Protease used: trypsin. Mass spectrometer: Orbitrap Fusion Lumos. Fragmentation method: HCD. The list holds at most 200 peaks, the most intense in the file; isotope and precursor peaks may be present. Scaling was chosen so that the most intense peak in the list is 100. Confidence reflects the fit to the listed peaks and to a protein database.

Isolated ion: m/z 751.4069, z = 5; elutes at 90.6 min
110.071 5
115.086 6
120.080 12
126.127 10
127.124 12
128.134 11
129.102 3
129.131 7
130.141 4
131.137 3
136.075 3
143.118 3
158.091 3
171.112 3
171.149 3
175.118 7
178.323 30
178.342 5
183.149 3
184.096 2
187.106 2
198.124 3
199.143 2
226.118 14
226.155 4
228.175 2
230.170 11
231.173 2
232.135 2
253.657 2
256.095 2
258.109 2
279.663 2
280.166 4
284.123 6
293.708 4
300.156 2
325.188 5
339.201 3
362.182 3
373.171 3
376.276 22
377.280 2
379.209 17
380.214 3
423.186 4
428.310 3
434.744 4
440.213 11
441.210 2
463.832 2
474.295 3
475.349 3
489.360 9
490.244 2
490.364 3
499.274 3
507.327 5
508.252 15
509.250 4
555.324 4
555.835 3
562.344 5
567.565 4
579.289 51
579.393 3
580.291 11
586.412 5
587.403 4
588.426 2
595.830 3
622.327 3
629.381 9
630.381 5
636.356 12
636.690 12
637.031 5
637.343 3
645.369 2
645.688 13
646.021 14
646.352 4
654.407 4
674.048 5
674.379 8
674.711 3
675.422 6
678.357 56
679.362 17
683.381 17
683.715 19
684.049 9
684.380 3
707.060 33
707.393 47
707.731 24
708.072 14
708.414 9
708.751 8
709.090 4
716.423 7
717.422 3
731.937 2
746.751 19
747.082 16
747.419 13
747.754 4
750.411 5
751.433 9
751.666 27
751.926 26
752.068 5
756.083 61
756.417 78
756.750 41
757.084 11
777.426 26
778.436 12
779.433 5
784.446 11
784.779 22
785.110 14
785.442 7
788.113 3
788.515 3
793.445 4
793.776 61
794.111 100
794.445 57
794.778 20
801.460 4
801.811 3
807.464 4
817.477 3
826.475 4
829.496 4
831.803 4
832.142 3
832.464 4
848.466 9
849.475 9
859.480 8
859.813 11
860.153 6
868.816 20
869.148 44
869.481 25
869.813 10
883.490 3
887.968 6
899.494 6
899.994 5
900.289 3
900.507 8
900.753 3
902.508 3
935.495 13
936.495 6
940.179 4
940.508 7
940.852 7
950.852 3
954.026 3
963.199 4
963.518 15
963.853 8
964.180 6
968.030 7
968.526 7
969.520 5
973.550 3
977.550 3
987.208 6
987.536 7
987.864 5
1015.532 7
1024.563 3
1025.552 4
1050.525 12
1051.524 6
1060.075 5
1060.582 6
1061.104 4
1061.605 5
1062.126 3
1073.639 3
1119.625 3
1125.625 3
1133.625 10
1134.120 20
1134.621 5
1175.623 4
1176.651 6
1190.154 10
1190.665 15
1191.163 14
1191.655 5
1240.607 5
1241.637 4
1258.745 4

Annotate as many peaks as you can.
- y1, 175.118
- y3, 379.209
- y4, 508.252
- y5, 579.289
- y6, 678.357
- y7, 777.426
- y8, 848.466
- y9, 935.495
- y10, 1050.525
- b2, 474.295
- b4, 716.423
- b11^2, 899.494
- b12^2, 968.030
- b12^3, 645.688
- b13^2, 1024.563
- b13^3, 683.381
- b14^2, 1060.075
- b14^3, 707.060
- b15^2, 1133.625
- b15^3, 756.083
- b16^2, 1190.154
- b16^3, 793.776
- b18^3, 868.816
- b20^3, 940.179
- y1-NH3, 158.091
- y3-NH3, 362.182
- y4-H2O, 490.244
- int. AV-CO, 143.118
- int. AV, 171.112
- int. VV-CO, 171.149
- int. PQ-CO, 198.124
- int. VV, 199.143
- int. PQ, 226.118
- int. VAE, 300.156
- int. PQV, 325.188
- int. LPQ, 339.201
- int. VDSA, 373.171
- int. PQVD, 440.213
- immonium H, 110.071
- immonium F, 120.080
- tag ion, 230.170
- tag reporter, 126.127
- tag reporter, 127.124
- tag reporter, 128.134
- tag reporter, 129.131
- tag reporter, 130.141
- tag reporter, 131.137
- tag ion iso1, 231.173
- y3 iso1, 380.214
- y5 iso1, 580.291
- b12^3 iso1, 646.021
- b12^3 iso2, 646.352
- y6 iso1, 679.362
- b13^3 iso1, 683.715
- b13^3 iso2, 684.049
- b13^3 iso3, 684.380
- b14^3 iso1, 707.393
- b14^3 iso2, 707.731
- b4 iso1, 717.422
- b15^3 iso1, 756.417
- b15^3 iso2, 756.750
- b15^3 iso3, 757.084
- y7 iso1, 778.436
- y7 iso2, 779.433
- b16^3 iso1, 794.111
- b16^3 iso2, 794.445
- b16^3 iso3, 794.778
- y8 iso1, 849.475
- b18^3 iso1, 869.148
- b18^3 iso2, 869.481
- b18^3 iso3, 869.813
- b11^2 iso1, 899.994
- y9 iso1, 936.495
- b20^3 iso1, 940.508
- b12^2 iso1, 968.526
- y10 iso1, 1051.524
- b14^2 iso1, 1060.582
- b15^2 iso1, 1134.120
- b15^2 iso2, 1134.621
- b16^2 iso1, 1190.665
- b16^2 iso2, 1191.163
- b16^2 iso3, 1191.655

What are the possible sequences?
(tmt)-MLLELSEEHK(tmt)EHLAFLPQVDSAVVAEFGR, confident

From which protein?
COMM domain-containing protein 2 (COMMD2, Q86X83), residues 1 to 29.